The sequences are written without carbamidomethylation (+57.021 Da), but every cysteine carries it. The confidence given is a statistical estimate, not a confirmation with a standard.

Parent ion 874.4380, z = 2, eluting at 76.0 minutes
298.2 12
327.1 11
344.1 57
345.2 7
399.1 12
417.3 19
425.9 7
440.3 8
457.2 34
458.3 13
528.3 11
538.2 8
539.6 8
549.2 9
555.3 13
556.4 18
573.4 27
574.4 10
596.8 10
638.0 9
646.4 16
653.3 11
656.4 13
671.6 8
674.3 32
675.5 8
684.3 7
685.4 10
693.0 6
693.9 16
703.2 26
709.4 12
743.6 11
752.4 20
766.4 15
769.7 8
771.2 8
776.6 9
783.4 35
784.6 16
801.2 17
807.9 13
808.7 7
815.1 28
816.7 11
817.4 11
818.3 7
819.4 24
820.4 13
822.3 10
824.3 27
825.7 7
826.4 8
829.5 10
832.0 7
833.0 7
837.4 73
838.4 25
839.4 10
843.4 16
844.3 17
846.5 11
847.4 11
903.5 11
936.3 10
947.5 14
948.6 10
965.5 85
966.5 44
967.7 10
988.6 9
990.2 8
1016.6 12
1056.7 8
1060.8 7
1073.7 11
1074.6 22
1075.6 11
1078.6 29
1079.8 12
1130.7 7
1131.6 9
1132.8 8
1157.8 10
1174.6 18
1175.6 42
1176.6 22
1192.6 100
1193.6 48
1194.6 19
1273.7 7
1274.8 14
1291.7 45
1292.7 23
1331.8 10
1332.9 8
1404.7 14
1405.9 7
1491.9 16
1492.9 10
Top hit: DEVLVNIKYTGVCHT
Probability: 99%
Mods: only the fixed ones | Formula: C76H122N20O25S | Calculated monoisotopic mass: 1746.8611 Da | Mass error: +0.2 ppm | Share of listed intensity explained: 60% | Cleavages seen: 10 of 14 | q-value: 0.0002 | Protein: Alcohol dehydrogenase (adh1, P00332) | Protein's organism: Schizosaccharomyces pombe | Precursor neutral mass: 1746.861 Da | Stretches of unproven order: D1-E2, G11-V12, C13-T15
Assigned peaks: b3 = 344.1, y3-H2O = 399.1, b4 = 457.2, b4 13C = 458.3, a5 = 528.3, b5-H2O = 538.2, y5-H2O = 555.3, b5 = 556.4, y11^2 = 646.4, b6-NH3 = 653.3, y6 = 674.3, y6 13C = 675.5, y13^2 = 752.4, b7-NH3 = 766.4, b7 = 783.4, b7 13C = 784.6, y7-H2O = 819.4, y7-H2O 13C = 820.4, y7 = 837.4, y7 13C = 838.4, y8-H2O = 947.5, y8-H2O 13C = 948.6, y8 = 965.5, y8 13C = 966.5, b9 = 1074.6, b9 13C = 1075.6, y9 = 1078.6, y9 13C = 1079.8, y10-H2O = 1174.6, b10 = 1175.6, b10 13C = 1176.6, y10 = 1192.6, y10 13C = 1193.6, y11-H2O = 1273.7, y11 = 1291.7, y11 13C = 1292.7, b12 = 1331.8, b12 13C = 1332.9, y12 = 1404.7

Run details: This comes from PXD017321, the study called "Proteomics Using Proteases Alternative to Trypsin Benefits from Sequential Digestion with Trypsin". The sample under study is from Schizosaccharomyces pombe OY26. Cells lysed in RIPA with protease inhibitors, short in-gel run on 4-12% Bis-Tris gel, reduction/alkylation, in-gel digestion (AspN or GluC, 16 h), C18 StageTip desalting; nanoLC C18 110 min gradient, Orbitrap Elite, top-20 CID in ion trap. Sample details: strain: oy26; material: whole cell lysate; extract: in-gel digest with AspN. The proteins had been digested by Asp-N. Fragmentation: CID; instrument: LTQ Orbitrap Elite. Fragments were measured at unit resolution, so match them within 0.5 m/z.